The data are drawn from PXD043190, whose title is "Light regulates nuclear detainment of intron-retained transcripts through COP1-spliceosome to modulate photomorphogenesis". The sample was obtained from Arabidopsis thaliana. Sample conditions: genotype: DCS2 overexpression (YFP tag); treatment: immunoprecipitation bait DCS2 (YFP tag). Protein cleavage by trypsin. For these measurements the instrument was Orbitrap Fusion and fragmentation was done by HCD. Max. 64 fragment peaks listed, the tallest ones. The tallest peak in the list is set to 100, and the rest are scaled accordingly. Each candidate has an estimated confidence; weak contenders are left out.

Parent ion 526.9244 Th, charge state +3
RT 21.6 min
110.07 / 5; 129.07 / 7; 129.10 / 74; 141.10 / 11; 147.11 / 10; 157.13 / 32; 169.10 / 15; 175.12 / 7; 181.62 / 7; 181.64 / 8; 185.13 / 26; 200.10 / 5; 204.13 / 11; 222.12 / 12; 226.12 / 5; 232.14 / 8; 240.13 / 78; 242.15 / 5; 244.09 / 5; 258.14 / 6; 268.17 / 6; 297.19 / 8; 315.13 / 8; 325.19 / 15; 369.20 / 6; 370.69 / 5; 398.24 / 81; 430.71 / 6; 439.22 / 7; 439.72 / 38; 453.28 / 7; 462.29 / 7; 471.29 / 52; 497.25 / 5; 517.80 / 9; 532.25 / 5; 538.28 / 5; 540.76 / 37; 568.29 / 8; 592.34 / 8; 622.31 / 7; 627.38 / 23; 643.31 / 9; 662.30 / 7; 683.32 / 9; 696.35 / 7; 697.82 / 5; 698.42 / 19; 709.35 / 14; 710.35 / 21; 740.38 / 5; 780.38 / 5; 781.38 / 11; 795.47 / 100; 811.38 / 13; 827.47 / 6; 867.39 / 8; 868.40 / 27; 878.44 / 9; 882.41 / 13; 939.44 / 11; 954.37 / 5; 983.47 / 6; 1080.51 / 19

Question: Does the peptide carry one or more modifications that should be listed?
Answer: Negative.

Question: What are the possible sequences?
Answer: LAAGADPTAQDAQHGR (0.99)

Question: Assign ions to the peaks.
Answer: {"y(10)²⁺": 540.76, "a(2)": 157.13, "b(2)": 185.13, "y(10)": 1080.51, "y(8)": 882.41, "y(7)": 811.38, "y(6)": 683.32, "b(10)-H2O": 878.44, "internal-AQD": 315.13, "y(5)": 568.29, "y(2)": 232.14, "y(13)²⁺": 662.30, "y(1)": 175.12, "y(3)": 369.20, "y(9)": 983.47, "internal-GAD": 244.09, "y(14)²⁺": 697.82, "internal-AAG": 200.10, "y(10)-NH3²⁺": 532.25, "imm. H": 110.07}